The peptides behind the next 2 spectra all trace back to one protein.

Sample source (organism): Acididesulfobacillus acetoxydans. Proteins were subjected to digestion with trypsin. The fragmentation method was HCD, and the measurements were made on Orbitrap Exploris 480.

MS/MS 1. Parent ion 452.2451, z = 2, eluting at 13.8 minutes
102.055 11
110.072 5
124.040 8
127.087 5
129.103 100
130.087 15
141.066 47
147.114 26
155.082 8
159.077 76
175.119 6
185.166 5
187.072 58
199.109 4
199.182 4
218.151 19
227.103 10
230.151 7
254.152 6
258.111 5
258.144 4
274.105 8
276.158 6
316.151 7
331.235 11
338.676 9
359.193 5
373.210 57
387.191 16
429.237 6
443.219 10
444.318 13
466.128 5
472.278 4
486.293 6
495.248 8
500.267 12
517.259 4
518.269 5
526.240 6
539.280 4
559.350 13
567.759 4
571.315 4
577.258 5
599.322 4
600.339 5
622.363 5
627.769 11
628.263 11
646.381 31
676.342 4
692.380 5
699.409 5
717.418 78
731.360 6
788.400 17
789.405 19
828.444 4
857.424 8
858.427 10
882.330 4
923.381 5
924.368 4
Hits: {"GEASDLLAK": "99%"}
Fragment annotation: immonium E 102.06, y1-H2O 129.10, y1-NH3 130.09, y1 147.11, a2 159.08, b2 187.07, y2 218.15, b3 258.11, internal ASD 274.11, internal SDL 316.15, y3 331.24, internal ASDL 387.19, internal SDLL 429.24, y4 444.32, y5 559.35, y6 646.38, y7-H2O 699.41, y7 717.42, y8-H2O 828.44

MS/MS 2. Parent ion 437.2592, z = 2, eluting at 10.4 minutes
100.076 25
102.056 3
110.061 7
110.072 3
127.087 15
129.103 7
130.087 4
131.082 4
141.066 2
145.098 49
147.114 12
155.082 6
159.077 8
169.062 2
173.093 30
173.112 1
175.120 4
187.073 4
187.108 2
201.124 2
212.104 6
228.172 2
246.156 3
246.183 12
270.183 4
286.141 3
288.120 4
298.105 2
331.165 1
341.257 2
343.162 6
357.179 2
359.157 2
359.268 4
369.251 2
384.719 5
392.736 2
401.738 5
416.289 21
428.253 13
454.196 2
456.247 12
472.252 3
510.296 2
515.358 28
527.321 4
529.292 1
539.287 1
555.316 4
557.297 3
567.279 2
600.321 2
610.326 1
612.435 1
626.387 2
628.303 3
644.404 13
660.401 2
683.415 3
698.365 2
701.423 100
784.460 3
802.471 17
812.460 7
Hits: {"ATGEVGLVK": "99%"}
Fragment annotation: immonium E 102.06, y1-H2O 129.10, y1-NH3 130.09, internal TG-CO 131.08, internal TG-H2O 141.07, a2 145.10, y1 147.11, b2-H2O 155.08, internal TG 159.08, internal GE-H2O 169.06, b2 173.09, internal GE 187.07, b3-H2O 212.10, y2-H2O 228.17, y2 246.18, internal VGL 270.18, internal GEV 286.14, internal TGE 288.12, a4 331.17, y3-H2O 341.26, internal GEVG 343.16, b4 359.16, y3 359.27, internal VGLV 369.25, y8-H2O 2+ 392.74, y8 2+ 401.74, y4 416.29, precursor-H2O 2+ 428.25, y5 515.36, b7-H2O 610.33, y6-H2O 626.39, y6 644.40, y7-H2O 683.42, y7 701.42, y8-H2O 784.46, y8 802.47

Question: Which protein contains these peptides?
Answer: Alanine--tRNA ligase (alaS, A0A8S0WYL7).

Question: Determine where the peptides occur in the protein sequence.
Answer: ATGEVGLVK (672-680), GEASDLLAK (755-763).

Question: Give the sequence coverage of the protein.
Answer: Sequence coverage: 18/875 residues, 2%.